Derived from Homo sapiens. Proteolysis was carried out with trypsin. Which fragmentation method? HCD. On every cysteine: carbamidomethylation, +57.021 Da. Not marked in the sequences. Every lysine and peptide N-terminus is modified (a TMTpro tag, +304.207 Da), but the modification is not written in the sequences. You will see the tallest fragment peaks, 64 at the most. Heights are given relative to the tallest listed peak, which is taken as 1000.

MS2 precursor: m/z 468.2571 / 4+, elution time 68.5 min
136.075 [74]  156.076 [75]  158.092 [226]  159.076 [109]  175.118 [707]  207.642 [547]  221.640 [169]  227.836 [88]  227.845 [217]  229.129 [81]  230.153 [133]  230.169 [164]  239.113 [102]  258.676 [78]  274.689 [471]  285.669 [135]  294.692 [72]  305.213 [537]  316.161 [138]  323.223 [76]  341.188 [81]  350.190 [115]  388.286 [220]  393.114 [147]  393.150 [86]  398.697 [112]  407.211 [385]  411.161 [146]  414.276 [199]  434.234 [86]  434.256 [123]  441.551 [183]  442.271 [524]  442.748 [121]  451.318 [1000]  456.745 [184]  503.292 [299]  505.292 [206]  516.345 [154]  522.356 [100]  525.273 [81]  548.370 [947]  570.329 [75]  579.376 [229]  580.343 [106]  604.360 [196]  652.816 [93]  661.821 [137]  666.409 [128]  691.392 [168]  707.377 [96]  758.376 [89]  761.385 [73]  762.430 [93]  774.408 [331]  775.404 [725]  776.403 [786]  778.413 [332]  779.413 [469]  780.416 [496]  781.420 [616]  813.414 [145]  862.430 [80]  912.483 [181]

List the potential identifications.
HQENVHTGDPK (prob. 99%)

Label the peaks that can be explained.
451.318 (y(1)), 548.370 (y(2)), 274.689 (y(2) 2+), 434.234 (y(9) 3+), 442.271 (b(1)), 221.640 (b(1) 2+), 570.329 (b(2)), 285.669 (b(2) 2+), 350.190 (b(3) 2+), 813.414 (b(4)), 407.211 (b(4) 2+), 912.483 (b(5)), 456.745 (b(5) 2+), 525.273 (b(6) 2+), 661.821 (b(9) 2+), 441.551 (b(9) 3+), 341.188 (b(3)-H2O 2+), 398.697 (b(4)-NH3 2+), 652.816 (b(9)-H2O 2+), 414.276 (a(1)), 411.161 (int HTGD), 305.213 (tag ion)